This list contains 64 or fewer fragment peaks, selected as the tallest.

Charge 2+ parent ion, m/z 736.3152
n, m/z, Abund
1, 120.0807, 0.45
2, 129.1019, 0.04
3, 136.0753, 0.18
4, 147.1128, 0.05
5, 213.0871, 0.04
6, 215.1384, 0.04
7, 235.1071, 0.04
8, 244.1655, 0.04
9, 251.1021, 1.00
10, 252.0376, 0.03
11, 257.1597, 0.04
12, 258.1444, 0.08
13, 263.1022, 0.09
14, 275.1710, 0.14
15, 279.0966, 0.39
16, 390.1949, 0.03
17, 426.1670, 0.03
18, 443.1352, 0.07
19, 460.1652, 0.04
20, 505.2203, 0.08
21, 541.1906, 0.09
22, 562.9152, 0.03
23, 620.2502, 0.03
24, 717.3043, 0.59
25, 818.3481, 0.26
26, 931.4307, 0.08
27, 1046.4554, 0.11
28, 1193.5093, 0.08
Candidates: {"DYFDLTPDDDQK": "99%"}
PTMs: none; Formula: C64H90N14O26; Calculated mass: 1470.6151 Da; Precursor mass error: +0.5 ppm; Matched intensity: 95%; Bonds covered: 10 of 11; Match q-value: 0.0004; Measured neutral mass: 1470.616 Da; Order not shown by the fragments: D1-Y2
Annotation:
immonium F	120.0807
y1-H2O+	129.1019
immonium Y	136.0753
y1+	147.1128
PD internal	213.0871
LT internal	215.1384
FD-CO internal	235.1071
a2+	251.1021
y2-H2O+	257.1597
y2-NH3+	258.1444
FD internal	263.1022
y2+	275.1710
b2+	279.0966
y3+	390.1949
b3+	426.1670
y4+	505.2203
b4+	541.1906
y5+	620.2502
y6+	717.3043
y7+	818.3481
y8+	931.4307
y9+	1046.4554
y10+	1193.5093

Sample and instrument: Conditions of this sample: organism: Mycobacterium smegmatis; material: cell lysate immunoprecipitate; treatment: anti-FLAG pull-down; time: 12 h growth. The digestion used trypsin. Recorded with HCD fragmentation (instrument: orbitrap).